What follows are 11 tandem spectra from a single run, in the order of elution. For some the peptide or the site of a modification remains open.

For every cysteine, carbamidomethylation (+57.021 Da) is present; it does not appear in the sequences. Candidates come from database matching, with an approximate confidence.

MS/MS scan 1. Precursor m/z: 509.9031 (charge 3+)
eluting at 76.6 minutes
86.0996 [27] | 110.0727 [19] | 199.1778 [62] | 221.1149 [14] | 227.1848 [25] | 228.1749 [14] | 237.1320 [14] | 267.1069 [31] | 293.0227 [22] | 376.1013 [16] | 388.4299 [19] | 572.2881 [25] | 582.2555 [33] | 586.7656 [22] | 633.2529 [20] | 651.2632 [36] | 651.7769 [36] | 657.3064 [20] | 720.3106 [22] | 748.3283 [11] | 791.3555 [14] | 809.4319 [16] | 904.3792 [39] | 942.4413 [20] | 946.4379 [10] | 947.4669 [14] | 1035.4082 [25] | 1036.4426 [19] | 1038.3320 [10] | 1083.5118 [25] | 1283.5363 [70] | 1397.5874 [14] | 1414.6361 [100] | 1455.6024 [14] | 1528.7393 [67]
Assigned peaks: nothing assigned
Ranking: no confident match
Precursor neutral mass: 1526.687 Da

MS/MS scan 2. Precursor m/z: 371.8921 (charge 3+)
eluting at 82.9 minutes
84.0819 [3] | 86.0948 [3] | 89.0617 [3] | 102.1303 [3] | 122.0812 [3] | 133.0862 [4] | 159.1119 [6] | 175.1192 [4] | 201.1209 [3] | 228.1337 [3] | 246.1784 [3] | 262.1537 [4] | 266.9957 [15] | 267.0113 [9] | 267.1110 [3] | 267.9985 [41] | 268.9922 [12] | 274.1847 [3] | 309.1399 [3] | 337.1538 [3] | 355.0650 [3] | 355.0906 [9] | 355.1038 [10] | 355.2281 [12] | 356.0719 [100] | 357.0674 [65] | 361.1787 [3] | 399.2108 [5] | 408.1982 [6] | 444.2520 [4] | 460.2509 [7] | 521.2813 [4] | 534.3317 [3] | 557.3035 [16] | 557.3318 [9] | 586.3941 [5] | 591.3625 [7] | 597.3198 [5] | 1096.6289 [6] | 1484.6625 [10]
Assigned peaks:
175.1192,y1 +R
274.1847,y2 +V
534.3317,y4 +FL
591.3625,y5 +G
262.1537,b4²⁺
557.3318,prec²⁺
86.0948,Imm-L/I
Ranking:
1. KRTHGFLVR, probability 0.90
Precursor error: -2.0 ppm; Intensity explained: 8%; Source protein: Large ribosomal subunit protein bL34 (rpmH, P66246); Precursor neutral mass: 1112.654 Da

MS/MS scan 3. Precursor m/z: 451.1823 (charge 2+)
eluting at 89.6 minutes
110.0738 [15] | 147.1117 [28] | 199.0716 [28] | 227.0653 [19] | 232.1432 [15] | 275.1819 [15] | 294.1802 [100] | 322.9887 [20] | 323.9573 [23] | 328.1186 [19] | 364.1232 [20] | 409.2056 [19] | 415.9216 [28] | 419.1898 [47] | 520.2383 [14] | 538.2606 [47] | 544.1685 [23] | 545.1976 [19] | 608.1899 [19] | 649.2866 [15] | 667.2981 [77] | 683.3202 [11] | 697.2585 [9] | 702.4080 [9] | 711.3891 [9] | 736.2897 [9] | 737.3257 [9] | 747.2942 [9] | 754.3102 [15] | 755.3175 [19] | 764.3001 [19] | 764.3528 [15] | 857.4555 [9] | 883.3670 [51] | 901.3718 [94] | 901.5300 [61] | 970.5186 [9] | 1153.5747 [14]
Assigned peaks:
147.1117,y1 +K
294.1802,y2 +F
409.2056,y3 +D
538.2606,y4 +E
667.2981,y5 +E
364.1232,b3 +M(+15.99)SE
608.1899,b5 +ED
520.2383,y4-H2O
649.2866,y5-H2O
419.1898,prec-CH4SO²⁺
Ranking:
1. M(+15.99)SEEDFK, probability 0.99
Precursor error: -3.8 ppm; Intensity explained: 39%; Precursor neutral mass: 900.350 Da

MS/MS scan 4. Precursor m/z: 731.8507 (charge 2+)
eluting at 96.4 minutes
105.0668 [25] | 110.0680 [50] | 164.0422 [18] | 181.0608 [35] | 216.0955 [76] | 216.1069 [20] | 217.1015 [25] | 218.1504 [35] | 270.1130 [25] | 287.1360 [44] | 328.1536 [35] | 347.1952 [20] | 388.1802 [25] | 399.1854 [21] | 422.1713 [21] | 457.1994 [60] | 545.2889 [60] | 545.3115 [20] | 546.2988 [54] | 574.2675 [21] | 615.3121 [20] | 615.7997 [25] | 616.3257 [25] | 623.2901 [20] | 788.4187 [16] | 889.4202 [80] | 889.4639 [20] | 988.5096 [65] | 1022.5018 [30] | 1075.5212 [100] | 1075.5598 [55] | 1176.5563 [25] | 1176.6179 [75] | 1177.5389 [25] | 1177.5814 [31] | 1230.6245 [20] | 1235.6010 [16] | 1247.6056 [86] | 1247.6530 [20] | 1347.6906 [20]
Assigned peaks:
218.1504,y2 +AK
347.1952,y3 +E
545.2889,y5 +PT
889.4202,y8 +TNE
988.5096,y9 +V
1075.5212,y10 +S
1176.5563,y11 +T
1247.6056,y12 +A
216.0955,b2 +SQ
287.1360,b3 +A
388.1802,b4 +T
615.3121,y12-H2O²⁺
615.7997,y12-NH3²⁺
270.1130,b3-NH3
457.1994,b5-H2O
399.1854,PTEA internal
217.1015,b2 isotope
Ranking:
1. SQATSVTNEPTEAK, probability 0.99
Precursor error: -5.4 ppm; Intensity explained: 54%; Precursor neutral mass: 1461.687 Da

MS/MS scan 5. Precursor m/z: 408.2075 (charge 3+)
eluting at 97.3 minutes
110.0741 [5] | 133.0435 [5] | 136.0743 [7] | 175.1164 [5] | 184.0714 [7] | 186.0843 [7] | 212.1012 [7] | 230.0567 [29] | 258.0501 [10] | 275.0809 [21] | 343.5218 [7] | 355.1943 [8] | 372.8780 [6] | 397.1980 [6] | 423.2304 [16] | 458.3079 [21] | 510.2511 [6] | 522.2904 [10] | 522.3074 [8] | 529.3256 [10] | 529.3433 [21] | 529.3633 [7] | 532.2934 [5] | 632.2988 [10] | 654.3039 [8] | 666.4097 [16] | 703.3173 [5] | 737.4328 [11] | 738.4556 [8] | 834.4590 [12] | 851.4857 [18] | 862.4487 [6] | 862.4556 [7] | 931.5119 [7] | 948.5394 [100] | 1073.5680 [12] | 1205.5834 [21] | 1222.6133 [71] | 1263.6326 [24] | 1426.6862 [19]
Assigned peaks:
175.1164,y1 +R
458.3079,y4 +GII
529.3433,y5 +A
666.4097,y6 +H
737.4328,y7 +A
851.4857,y8 +N
948.5394,y9 +P
275.0809,b2 +CN
834.4590,y8-NH3
931.5119,y9-NH3
258.0501,b2-NH3
133.0435,a1
1222.6133,prec
212.1012,NP internal
110.0741,Imm-H
Ranking:
1. CNPNAHAGIIR, probability 0.99
Precursor error: -2.5 ppm; Intensity explained: 56%; Source protein: Ribonucleoside-diphosphate reductase subunit alpha (nrdA, P55982); Precursor neutral mass: 1221.601 Da

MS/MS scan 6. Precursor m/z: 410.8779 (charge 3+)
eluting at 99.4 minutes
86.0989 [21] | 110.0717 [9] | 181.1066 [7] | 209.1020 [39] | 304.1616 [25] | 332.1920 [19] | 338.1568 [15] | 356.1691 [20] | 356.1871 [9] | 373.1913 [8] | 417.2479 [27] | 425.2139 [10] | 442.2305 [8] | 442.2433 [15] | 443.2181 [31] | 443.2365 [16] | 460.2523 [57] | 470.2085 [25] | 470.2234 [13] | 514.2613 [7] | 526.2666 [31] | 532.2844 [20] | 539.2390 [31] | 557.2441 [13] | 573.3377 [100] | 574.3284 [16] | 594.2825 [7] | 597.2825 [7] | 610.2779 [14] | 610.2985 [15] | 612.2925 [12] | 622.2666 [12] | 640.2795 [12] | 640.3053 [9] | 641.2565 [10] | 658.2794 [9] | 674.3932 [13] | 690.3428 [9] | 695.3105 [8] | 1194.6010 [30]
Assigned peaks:
332.1920,y3 +NAK
460.2523,y4 +Q
573.3377,y5 +I
674.3932,y6 +T
209.1020,b2 +HA
356.1691,b3 +F
470.2085,b4 +N
557.2441,b5 +S
443.2181,y4-NH3
338.1568,b3-H2O
539.2390,b5-H2O
640.2795,b6-H2O
641.2565,b6-NH3
181.1066,a2
86.0989,Imm-L/I
110.0717,Imm-H
Ranking:
1. HAFNSTIQNAK, probability 0.99
Precursor error: -2.8 ppm; Intensity explained: 56%; Precursor neutral mass: 1229.612 Da

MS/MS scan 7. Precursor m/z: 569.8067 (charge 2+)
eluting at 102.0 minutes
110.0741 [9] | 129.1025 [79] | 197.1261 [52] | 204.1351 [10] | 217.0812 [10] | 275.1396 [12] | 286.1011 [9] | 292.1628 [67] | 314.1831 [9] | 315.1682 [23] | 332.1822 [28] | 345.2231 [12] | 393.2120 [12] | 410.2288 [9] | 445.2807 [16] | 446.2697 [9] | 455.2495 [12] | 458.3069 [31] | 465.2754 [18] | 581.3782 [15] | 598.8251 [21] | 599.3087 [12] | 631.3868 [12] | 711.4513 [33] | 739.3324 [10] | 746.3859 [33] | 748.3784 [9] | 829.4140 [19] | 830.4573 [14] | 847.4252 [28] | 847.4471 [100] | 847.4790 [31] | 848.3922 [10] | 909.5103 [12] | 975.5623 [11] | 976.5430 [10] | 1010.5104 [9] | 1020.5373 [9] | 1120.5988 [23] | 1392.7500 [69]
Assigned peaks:
847.4471,y7
1010.5104,y8 +Y
292.1628,b2 +KY
129.1025,y1-H2O
275.1396,b2-NH3
Ranking:
1. KYLETKNDK, probability 0.40
Precursor neutral mass: 1137.599 Da

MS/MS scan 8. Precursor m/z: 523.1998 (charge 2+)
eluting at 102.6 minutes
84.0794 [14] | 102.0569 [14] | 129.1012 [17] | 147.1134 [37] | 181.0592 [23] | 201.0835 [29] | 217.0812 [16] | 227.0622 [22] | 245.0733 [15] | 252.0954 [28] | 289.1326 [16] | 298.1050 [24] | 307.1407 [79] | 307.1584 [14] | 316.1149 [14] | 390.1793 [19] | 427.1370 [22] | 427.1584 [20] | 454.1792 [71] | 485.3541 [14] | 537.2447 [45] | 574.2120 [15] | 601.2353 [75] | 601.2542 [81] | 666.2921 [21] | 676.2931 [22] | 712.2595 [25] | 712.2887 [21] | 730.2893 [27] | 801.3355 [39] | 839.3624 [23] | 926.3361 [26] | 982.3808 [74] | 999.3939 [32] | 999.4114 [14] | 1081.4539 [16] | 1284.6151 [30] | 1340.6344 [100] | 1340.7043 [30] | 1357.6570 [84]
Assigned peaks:
147.1134,y1 +K
307.1407,y2 +C
454.1792,y3 +M(+15.99)
601.2542,y4 +F
730.2893,y5 +E
801.3355,y6 +A
245.0733,b2 +ED
316.1149,b3 +A
129.1012,y1-H2O
289.1326,y2-H2O
390.1793,y3-CH4SO
666.2921,y5-CH4SO
712.2887,y5-H2O
227.0622,b2-H2O
298.1050,b3-H2O
574.2120,b5-H2O
102.0569,a1
217.0812,a2
Ranking:
1. EDAEFM(+15.99)CK, probability 0.99
Precursor error: -4.0 ppm; Intensity explained: 42%; Source protein: Urease accessory protein UreG (ureG, Q09066); Precursor neutral mass: 1044.385 Da

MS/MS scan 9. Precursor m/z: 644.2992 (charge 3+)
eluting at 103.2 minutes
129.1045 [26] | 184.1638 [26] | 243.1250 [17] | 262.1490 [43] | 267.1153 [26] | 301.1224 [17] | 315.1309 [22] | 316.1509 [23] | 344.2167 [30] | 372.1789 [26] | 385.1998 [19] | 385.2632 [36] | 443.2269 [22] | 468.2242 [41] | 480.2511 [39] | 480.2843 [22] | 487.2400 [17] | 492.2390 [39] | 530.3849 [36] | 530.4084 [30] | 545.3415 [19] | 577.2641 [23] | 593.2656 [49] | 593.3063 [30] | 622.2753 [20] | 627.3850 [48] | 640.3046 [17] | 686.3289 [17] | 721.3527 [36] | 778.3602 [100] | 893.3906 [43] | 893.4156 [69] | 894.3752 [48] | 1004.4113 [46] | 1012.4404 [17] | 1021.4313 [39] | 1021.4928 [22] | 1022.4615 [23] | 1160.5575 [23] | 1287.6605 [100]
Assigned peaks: nothing assigned
Ranking: none found
Precursor neutral mass: 1929.876 Da

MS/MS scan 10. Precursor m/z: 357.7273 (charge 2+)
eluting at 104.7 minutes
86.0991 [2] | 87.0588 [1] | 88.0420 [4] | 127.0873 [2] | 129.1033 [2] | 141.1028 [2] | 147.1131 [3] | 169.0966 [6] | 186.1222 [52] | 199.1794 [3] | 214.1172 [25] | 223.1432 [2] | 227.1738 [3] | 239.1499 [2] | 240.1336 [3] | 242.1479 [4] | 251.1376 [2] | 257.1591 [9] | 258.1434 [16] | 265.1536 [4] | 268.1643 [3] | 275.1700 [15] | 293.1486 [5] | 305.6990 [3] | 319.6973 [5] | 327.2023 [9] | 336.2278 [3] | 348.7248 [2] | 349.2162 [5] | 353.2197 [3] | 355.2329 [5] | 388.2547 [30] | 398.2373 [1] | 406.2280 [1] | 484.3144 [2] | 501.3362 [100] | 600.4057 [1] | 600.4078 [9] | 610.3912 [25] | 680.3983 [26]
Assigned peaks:
147.1131,y1 +K
388.2547,y4 +GAI
501.3362,y5 +L
600.4078,y6 +V
214.1172,b2 +NV
327.2023,b3 +L
129.1033,y1-H2O
484.3144,y5-NH3
186.1222,a2
348.7248,prec-H2O²⁺
349.2162,prec-NH3²⁺
242.1479,LGA internal
355.2329,LGAI internal
Ranking:
1. NVLGAIK, probability 0.50
Precursor neutral mass: 713.440 Da

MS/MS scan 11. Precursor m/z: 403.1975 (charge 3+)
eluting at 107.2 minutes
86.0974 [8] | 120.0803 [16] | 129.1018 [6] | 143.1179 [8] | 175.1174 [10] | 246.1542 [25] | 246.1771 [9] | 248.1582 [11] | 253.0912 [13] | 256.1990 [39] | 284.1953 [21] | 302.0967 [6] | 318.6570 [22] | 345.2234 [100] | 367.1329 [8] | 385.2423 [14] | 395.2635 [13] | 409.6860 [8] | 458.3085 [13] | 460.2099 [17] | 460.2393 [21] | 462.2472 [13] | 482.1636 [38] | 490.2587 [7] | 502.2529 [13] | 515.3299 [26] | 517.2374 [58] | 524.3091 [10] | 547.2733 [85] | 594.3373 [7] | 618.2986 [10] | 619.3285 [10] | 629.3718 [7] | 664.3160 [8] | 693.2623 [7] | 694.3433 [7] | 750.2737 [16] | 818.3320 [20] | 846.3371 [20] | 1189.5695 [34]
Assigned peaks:
175.1174,y1 +R
246.1542,y2 +A
345.2234,y3 +V
458.3085,y4 +L
515.3299,y5 +G
629.3718,y6 +N
253.0912,b2 +DH
367.1329,b3 +N
482.1636,b4 +D
693.2623,b6 +PN
750.2737,b7 +G
517.2374,b10²⁺ +LVA
846.3371,b8-NH3
284.1953,LVA internal
86.0974,Imm-L/I
Ranking:
1. DHNDPNGLVAR, probability 0.99
Precursor error: -2.9 ppm; Intensity explained: 47%; Source protein: Type IV secretion system protein CagE (cagE, Q48252); Precursor neutral mass: 1206.571 Da

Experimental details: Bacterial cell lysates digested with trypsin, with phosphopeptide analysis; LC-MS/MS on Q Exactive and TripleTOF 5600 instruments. Digestion: trypsin.